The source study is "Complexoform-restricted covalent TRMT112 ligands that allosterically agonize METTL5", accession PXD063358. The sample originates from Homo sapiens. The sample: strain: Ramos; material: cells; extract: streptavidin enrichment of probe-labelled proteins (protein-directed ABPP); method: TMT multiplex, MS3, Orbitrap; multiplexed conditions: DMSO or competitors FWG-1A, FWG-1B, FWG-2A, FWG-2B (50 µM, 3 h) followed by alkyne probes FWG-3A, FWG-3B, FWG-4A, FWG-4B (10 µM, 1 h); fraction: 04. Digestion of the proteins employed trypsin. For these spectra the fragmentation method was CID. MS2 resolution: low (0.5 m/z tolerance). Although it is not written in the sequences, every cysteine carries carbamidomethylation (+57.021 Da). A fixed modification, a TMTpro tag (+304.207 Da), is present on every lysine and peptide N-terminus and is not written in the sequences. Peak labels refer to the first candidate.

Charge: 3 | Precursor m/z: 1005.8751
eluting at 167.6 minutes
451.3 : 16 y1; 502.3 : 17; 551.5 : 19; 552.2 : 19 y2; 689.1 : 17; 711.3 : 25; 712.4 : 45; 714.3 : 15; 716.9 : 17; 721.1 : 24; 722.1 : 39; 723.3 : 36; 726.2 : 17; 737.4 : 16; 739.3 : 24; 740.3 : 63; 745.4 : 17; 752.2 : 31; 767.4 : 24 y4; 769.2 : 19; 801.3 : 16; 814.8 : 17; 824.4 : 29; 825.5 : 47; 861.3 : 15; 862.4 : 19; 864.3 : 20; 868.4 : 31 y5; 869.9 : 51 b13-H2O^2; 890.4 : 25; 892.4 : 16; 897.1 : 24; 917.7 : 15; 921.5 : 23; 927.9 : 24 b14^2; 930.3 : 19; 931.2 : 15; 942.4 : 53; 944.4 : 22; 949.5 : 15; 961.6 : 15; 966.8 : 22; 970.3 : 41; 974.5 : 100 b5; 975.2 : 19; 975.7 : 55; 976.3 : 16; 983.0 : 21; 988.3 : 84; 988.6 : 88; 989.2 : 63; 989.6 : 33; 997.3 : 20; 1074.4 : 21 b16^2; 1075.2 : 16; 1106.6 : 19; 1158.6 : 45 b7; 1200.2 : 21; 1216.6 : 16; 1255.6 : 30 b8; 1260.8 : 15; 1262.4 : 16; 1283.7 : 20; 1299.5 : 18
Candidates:
* FVYFLPSPVNSSNPFFTSQTK: very strong
Molecular formula: C131[13C]14H213N27[15N]4O38 | Mass error: -0.1 ppm | Intensity explained: 20% | Bond coverage: 8 of 20 | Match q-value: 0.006 | Taxon: Homo sapiens | Measured neutral mass: 3014.603 Da | Residues the ladder does not order: F1-L5, P6-S7, V9-P14, S18-Q19